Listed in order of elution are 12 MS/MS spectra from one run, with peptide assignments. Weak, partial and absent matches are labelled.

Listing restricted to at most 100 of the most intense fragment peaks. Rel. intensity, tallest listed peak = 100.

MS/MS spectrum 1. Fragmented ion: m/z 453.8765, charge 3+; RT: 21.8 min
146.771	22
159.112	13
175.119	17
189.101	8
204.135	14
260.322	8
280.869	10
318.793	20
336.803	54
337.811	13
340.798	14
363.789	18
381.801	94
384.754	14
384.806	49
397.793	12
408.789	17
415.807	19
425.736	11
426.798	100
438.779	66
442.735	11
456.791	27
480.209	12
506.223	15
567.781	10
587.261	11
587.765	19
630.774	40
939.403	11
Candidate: VSVDNSH(cam)GSTDGK
Est. probability: 30%
Also possible: none
Measured neutral mass: 1358.608 Da
Peaks accounted for: y2 at 204.135, y9^2 at 480.209, y11^2 at 587.261, y12^2 at 630.774, a2 at 159.112

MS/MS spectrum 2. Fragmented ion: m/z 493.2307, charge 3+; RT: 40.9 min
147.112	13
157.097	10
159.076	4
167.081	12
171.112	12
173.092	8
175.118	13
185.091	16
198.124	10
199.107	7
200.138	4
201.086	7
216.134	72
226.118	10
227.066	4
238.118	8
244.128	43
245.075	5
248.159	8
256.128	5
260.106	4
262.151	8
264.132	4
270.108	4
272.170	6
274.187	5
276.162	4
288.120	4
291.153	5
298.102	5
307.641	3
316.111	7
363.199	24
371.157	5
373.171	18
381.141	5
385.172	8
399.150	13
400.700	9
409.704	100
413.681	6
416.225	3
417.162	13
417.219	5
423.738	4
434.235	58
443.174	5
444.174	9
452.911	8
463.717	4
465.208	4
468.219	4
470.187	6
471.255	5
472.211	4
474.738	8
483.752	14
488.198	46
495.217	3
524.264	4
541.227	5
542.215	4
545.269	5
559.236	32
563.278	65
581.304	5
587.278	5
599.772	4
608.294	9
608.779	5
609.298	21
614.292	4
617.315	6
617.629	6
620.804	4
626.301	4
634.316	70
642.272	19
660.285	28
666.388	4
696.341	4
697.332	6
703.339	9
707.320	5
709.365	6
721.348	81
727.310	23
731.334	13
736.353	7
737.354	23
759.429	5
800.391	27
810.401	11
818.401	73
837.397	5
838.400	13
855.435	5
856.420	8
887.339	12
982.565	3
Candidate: (cam)-SVEDATPSAEATSR
Est. probability: 70%
Also possible: none
Measured neutral mass: 1476.670 Da
Peaks accounted for: y1 at 175.118, y2 at 262.151, y3 at 363.199, y4 at 434.235, y5 at 563.278, y6 at 634.316, y7 at 721.348, y8 at 818.401, y8^2 at 409.704, b2 at 244.128, b3 at 373.171, b4 at 488.198, b5 at 559.236, b6 at 660.285, y4-H2O at 416.225, y5-H2O at 545.269, y7-H2O at 703.339, y8-H2O at 800.391, y8-H2O^2 at 400.700, y12-H2O^2 at 608.779, b2-H2O at 226.118, b4-H2O at 470.187, b5-H2O at 541.227, b6-H2O at 642.272, a2 at 216.134, PS-CO internal at 157.097, SA internal at 159.076, PS-H2O internal at 167.081, TP-CO internal at 171.112, AT internal at 173.092, PS internal at 185.091, TP internal at 199.107, AE internal at 201.086, ED-H2O internal at 227.066, PSA-H2O internal at 238.118, ED internal at 245.075, PSA internal at 256.128, DAT-H2O internal at 270.108, DAT internal at 288.120, EDA-H2O internal at 298.102, EDA internal at 316.111, DATP internal at 385.172, EDAT internal at 417.162

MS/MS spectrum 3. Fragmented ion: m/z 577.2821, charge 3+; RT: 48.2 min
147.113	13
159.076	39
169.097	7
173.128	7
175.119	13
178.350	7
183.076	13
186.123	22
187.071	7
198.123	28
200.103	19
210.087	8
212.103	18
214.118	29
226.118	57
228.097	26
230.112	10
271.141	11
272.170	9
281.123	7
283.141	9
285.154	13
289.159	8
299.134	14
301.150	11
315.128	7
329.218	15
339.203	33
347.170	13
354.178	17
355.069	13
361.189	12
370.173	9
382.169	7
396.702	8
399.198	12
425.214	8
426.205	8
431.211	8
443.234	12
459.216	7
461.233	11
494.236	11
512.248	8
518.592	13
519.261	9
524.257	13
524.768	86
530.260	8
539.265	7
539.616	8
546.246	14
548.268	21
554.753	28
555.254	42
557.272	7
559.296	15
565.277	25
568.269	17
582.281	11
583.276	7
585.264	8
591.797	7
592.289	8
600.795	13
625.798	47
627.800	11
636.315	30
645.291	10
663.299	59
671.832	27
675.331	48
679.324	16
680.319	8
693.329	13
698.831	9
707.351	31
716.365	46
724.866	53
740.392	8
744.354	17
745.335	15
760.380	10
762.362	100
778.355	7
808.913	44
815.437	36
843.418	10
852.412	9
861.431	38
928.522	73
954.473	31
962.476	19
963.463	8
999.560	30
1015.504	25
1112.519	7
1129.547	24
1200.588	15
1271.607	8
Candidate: not identified
Measured neutral mass: 1728.824 Da

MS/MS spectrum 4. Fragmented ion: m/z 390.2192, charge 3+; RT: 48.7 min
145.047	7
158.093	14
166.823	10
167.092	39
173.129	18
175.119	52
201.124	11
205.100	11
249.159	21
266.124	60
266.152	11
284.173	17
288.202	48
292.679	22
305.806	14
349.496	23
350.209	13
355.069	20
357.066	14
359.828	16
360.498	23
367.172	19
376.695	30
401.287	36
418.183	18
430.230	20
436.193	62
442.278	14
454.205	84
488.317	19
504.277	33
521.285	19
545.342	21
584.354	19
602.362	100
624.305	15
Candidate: (cam)-HATSLGGSIIR
Est. probability: 55%
Also possible: H(cam)ATSLGGSIIR - 20%
Measured neutral mass: 1167.636 Da
Peaks accounted for, taking the likeliest candidate: y1 at 175.119, y2 at 288.202, y3 at 401.287, y4 at 488.317, y5 at 545.342, y6 at 602.362, b2 at 266.124, b3 at 367.172, b4 at 454.205, b6 at 624.305, y1-NH3 at 158.093, y6-H2O at 584.354, y6-H2O^2 at 292.679, b4-H2O at 436.193, a1 at 167.092, SL-CO internal at 173.129, SL internal at 201.124

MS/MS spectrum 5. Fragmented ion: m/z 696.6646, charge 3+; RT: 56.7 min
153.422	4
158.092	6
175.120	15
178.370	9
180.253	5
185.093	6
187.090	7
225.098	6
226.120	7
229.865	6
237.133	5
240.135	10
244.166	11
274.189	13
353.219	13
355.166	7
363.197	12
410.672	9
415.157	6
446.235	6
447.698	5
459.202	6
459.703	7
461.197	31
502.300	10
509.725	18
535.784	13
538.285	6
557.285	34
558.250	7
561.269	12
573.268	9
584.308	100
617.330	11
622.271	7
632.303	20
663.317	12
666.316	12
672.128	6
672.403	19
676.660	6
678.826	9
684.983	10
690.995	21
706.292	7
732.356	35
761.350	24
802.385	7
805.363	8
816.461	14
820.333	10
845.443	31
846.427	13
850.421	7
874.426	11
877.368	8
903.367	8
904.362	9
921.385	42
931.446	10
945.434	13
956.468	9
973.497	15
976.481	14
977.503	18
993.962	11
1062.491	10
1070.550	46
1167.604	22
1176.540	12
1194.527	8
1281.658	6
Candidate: TPGNDH(cam)QNPPQIDDVEVR
Est. probability: 60%
Also possible: TPGND(cam)HQNPPQIDDVEVR - 5%
Measured neutral mass: 2086.972 Da
Peaks accounted for, taking the likeliest candidate: y1 at 175.120, y2 at 274.189, y4 at 502.300, y5 at 617.330, y6 at 732.356, y7 at 845.443, y8 at 973.497, y9 at 1070.550, y9^2 at 535.784, y10 at 1167.604, y10^2 at 584.308, y11 at 1281.658, y16^2 at 945.434, y17^2 at 993.962, b8 at 921.385, b8^2 at 461.197, b9^2 at 509.725, b10^2 at 558.250, b11^2 at 622.271, b12^2 at 678.826, y1-NH3 at 158.092, y8-NH3 at 956.468, b8-H2O at 903.367, b8-NH3 at 904.362, parent-NH3^3 at 690.995, PQ internal at 226.120, PPQIDD internal at 666.316, PGNDH(cam)Q internal at 706.292

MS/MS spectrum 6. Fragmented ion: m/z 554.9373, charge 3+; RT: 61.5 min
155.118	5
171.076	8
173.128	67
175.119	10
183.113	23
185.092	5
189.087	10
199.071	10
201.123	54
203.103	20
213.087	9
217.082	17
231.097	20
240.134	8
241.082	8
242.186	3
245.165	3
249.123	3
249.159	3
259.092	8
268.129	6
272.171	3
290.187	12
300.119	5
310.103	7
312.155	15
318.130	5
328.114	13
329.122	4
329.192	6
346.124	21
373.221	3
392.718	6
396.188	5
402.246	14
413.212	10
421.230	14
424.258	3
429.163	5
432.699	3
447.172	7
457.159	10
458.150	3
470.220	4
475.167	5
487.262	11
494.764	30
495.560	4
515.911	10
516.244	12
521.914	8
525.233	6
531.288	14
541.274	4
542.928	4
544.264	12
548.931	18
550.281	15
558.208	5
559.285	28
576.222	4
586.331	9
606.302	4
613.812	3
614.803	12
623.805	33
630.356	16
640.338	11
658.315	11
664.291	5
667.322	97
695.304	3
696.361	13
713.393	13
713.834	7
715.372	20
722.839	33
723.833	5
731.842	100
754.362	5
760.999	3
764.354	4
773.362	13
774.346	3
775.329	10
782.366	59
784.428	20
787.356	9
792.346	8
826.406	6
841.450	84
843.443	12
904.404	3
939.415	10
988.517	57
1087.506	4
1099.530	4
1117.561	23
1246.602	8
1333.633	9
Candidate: VTESEEVGAMVENLR
Est. probability: 75%
Also possible: none
Measured neutral mass: 1661.790 Da
Peaks accounted for: y1 at 175.119, y3 at 402.246, y4 at 531.288, y5 at 630.356, y9 at 988.517, y9^2 at 494.764, y10 at 1117.561, y10^2 at 559.285, y11 at 1246.602, y11^2 at 623.805, y12 at 1333.633, y12^2 at 667.322, y13^2 at 731.842, y14^2 at 782.366, y14^3 at 521.914, b2 at 201.123, b7 at 774.346, y10-H2O^2 at 550.281, y11-H2O^2 at 614.803, y12-H2O^2 at 658.315, y13-H2O^2 at 722.839, y14-H2O^2 at 773.362, b2-H2O at 183.113, b3-H2O at 312.155, a2 at 173.128, parent-H2O^3 at 548.931, ES-CO internal at 189.087, ES-H2O internal at 199.071, TE-CO internal at 203.103, TE-H2O internal at 213.087, ES internal at 217.082, TE internal at 231.097, EE-H2O internal at 241.082, EE internal at 259.092, TES-H2O internal at 300.119, TES internal at 318.130, ESE-H2O internal at 328.114, ESE internal at 346.124, TESE internal at 447.172, ESEE internal at 475.167

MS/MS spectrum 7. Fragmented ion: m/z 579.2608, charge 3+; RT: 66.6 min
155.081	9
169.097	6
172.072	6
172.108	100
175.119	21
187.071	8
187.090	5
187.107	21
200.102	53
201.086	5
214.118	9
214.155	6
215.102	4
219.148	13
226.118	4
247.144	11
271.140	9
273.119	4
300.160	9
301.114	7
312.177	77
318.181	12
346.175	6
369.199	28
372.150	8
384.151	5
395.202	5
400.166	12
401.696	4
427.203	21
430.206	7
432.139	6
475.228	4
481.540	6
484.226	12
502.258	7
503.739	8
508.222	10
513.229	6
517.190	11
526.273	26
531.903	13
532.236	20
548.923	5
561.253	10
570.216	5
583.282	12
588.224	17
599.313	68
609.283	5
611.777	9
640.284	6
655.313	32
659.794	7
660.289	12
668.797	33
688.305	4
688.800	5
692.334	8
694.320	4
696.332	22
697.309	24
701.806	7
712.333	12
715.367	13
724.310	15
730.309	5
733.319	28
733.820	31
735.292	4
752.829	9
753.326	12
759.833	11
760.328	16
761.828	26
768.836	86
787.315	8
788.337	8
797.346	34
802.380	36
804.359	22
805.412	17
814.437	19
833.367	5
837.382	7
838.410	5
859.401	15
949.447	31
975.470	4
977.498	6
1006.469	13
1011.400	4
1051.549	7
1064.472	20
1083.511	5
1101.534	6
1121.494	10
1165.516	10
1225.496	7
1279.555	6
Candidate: no peptide assigned
Measured neutral mass: 1734.761 Da

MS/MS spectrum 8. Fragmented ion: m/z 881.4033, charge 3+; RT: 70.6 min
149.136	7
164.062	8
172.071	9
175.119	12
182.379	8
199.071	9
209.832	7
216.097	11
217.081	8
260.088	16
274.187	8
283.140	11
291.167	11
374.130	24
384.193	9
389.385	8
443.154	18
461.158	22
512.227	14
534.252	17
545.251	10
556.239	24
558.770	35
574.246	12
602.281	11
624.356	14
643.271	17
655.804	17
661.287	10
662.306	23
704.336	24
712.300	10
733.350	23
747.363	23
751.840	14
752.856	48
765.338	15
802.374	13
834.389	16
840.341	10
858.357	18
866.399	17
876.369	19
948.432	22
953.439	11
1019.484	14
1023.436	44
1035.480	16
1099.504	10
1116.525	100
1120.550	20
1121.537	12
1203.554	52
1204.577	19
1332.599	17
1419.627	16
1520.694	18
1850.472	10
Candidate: (cam)-SDNSLSSQFVTSESPANTAQQDSGK
Est. probability: 70%
Also possible: none
Measured neutral mass: 2641.188 Da
Peaks accounted for: y3 at 291.167, y5 at 534.252, y6 at 662.306, y7 at 733.350, y8 at 834.389, y9 at 948.432, y10 at 1019.484, y11 at 1116.525, y11^2 at 558.770, y12 at 1203.554, y12^2 at 602.281, y13 at 1332.599, y14 at 1419.627, y15 at 1520.694, b2 at 260.088, b3 at 374.130, b4 at 461.158, b5 at 574.246, b6 at 661.287, b8 at 876.369, b9 at 1023.436, y11-NH3 at 1099.504, y15-H2O^2 at 751.840, b4-H2O at 443.154, b5-H2O at 556.239, b6-H2O at 643.271, b8-H2O at 858.357, SE-H2O internal at 199.071, SQ internal at 216.097, SE internal at 217.081, PAN internal at 283.140

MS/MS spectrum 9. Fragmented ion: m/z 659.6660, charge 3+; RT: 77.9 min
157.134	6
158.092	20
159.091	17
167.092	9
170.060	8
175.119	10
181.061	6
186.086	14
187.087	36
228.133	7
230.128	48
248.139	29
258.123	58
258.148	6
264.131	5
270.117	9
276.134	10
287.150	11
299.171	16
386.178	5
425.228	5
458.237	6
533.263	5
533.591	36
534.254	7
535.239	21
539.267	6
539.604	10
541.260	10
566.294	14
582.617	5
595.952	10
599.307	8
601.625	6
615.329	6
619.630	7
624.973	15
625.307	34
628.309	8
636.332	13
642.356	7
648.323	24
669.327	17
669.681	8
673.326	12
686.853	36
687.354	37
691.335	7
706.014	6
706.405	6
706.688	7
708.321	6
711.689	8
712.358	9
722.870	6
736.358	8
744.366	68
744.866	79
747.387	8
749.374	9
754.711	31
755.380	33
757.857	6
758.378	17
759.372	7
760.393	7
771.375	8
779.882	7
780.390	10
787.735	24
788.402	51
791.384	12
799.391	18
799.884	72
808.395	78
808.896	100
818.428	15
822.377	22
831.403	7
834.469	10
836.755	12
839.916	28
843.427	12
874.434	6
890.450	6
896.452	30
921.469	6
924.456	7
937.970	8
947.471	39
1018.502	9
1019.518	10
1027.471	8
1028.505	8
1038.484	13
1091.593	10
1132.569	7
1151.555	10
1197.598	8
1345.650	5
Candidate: NALYAVH(cam)LDYGSSPVGTR
Est. probability: 75%
Also possible: none
Measured neutral mass: 1975.976 Da
Peaks accounted for: y1 at 175.119, y8 at 760.393, y10 at 1038.484, y11 at 1151.555, y12 at 1345.650, y12^2 at 673.326, y14^2 at 758.378, y15^2 at 839.916, y16^2 at 896.452, b2 at 186.086, b3 at 299.171, y6-NH3 at 599.307, y14-H2O^2 at 749.374, y15-NH3^2 at 831.403, a2 at 158.092

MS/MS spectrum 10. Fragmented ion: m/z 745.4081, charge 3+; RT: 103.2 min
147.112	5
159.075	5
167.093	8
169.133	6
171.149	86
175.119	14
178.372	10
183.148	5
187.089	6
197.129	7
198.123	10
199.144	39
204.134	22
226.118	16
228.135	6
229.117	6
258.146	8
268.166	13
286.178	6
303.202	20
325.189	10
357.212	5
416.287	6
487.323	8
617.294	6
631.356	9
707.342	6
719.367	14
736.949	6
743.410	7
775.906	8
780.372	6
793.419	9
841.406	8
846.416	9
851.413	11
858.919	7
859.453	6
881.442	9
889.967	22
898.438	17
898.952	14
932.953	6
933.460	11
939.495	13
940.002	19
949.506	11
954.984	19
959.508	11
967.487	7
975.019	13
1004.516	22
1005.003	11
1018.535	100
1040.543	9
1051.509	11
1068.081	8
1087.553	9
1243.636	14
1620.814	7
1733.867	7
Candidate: VVSAVEVLH(cam)GVQIDEDALVGK
Est. probability: 75%
Also possible: none
Measured neutral mass: 2233.202 Da
Peaks accounted for: y1 at 147.112, y2 at 204.134, y3 at 303.202, y4 at 416.287, y5 at 487.323, y8 at 846.416, y9 at 959.508, y10 at 1087.553, y12 at 1243.636, y13^2 at 719.367, y14^2 at 775.906, y16^2 at 889.967, y17^2 at 939.495, y18^2 at 975.019, y19^2 at 1018.535, y20^2 at 1068.081, b2 at 199.144, b3 at 286.178, b4 at 357.212, y16-NH3^2 at 881.442, b3-H2O at 268.166, b14-H2O^2 at 743.410, a2 at 171.149, SA internal at 159.075, VQ internal at 228.135, VE internal at 229.117, VSA internal at 258.146, y17^2 iso1 at 940.002

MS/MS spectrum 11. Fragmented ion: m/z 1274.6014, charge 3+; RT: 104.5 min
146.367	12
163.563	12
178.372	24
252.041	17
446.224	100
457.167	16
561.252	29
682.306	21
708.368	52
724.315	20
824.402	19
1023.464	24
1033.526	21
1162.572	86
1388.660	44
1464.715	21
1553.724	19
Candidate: VVVSH(cam)EPEVEPEPVASIEEEDLDNVAEVYDPSDK
Est. probability: 20%
Also possible: (cam)-VVVSHEPEVEPEPVASIEEEDLDNVAEVYDPSDK - 15%
Measured neutral mass: 3820.782 Da
Peaks accounted for, taking the likeliest candidate: y4 at 446.224, y5 at 561.252, y6 at 724.315, y9 at 1023.464, b6 at 708.368, b9 at 1033.526, b10 at 1162.572, b12 at 1388.660

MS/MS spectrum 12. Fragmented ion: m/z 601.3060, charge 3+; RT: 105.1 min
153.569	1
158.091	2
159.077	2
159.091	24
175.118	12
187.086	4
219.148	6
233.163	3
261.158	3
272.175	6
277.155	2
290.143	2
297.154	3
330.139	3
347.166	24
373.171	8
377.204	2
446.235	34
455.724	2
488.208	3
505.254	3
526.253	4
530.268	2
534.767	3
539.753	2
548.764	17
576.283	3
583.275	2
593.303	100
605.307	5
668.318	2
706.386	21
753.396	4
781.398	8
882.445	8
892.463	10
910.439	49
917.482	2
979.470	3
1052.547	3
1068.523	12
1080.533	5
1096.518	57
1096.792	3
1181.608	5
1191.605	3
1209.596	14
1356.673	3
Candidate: not identified
Measured neutral mass: 1800.896 Da

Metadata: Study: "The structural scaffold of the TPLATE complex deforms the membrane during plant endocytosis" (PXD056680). The sample analysed here came from Arabidopsis thaliana. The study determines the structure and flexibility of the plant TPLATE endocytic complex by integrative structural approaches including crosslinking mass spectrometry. Purified TPLATE complex crosslinked with DSSO in solution, reduced, alkylated, Trypsin/LysC digested; nanoLC on 50 cm μPAC C18 column, Orbitrap Fusion Lumos data-dependent acquisition with stepped HCD. Digest: trypsin.